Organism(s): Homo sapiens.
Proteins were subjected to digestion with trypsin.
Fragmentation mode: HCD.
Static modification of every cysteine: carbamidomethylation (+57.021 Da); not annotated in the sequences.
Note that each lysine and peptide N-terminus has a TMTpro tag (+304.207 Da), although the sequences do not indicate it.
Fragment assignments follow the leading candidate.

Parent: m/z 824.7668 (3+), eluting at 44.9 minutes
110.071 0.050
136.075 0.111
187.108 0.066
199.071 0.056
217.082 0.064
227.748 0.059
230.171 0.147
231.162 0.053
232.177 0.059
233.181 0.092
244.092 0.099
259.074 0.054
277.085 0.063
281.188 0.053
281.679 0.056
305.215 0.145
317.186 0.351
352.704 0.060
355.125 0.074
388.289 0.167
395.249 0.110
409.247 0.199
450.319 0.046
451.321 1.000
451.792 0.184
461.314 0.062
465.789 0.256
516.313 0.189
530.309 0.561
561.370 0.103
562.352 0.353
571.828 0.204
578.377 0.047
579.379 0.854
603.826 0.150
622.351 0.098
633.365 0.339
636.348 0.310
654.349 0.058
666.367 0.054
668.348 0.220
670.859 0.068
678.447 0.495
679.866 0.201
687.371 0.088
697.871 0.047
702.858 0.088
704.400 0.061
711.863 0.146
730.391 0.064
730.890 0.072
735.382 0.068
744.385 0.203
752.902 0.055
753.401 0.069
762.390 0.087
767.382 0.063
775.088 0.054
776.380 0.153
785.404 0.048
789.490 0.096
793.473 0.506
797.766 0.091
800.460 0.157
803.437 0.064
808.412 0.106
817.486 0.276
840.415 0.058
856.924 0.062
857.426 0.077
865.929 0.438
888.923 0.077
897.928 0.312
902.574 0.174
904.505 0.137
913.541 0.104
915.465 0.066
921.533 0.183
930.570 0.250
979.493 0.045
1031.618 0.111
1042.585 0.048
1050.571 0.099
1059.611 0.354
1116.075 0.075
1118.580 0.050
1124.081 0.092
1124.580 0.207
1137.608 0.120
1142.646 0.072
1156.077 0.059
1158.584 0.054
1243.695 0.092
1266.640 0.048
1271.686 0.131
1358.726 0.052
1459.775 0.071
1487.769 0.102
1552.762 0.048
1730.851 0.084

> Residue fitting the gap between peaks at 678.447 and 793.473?
The gap equals 115.026 and corresponds to aspartate (D), which has a residue mass of 115.027.

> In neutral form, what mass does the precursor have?
Neutral mass: 2471.279 Da; formula: (m/z − 1.00728) × 3.

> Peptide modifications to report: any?
Yes, the peptide bears oxidation on M8.

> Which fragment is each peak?
451.32 (y1) | 579.38 (y2) | 530.31 (b7^2+) | 793.47 (y4) | 678.45 (y3) | 1059.61 (b7) | 562.35 (y2-NH3) | 317.19 (b3^2+) | 633.37 (b3) | 897.93 (b13^2+) | 817.49 (b5) | 465.79 (b6^2+) | 930.57 (b6) | 668.35 (b9^2+) | 409.25 (b5^2+) | 921.53 (y5) | 902.57 (a6) | 800.46 (b5-NH3) | 776.38 (b11^2+) | 603.83 (b8^2+) | 711.86 (b10^2+) | 305.22 (tag ion) | 904.51 (y5-NH3) | 1271.69 (b9-CH4SO) | 1137.61 (y7) | 1031.62 (a7) | 913.54 (b6-NH3) | 561.37 (y2-H2O) | 1487.77 (b11-CH4SO) | 1050.57 (y6) | 244.09 (internal QD) | 789.49 (a5) | 702.86 (b10-H2O^2+) | 687.37 (b4-NH3) | 1730.85 (b13-CH4SO) | 888.92 (b13-H2O^2+) | 1142.65 (b8-CH4SO) | 803.44 (prec-CH4SO^3+) | 217.08 (internal ES) | 767.38 (b11-H2O^2+) | 277.09 (internal EM(ox)) | 461.31 (b1) | 704.40 (b4) | 352.70 (b4^2+) | 840.42 (b12^2+) | 199.07 (internal ES-H2O) | 281.68 (y2-NH3^2+) | 259.07 (internal EM(ox)-H2O) | 231.16 (b1^2+) | 1358.73 (b10-CH4SO) | 1266.64 (y8) | 1042.59 (b7-NH3)

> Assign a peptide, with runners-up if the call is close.
  RGDALIEM(ox)ESEQDVQK | 99%

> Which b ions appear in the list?
b1, b3, b4, b5, b6, b7, b8, b9, b10, b11, b12 and b13.

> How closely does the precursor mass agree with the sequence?
Computed m/z 824.7680, giving -1.5 ppm error.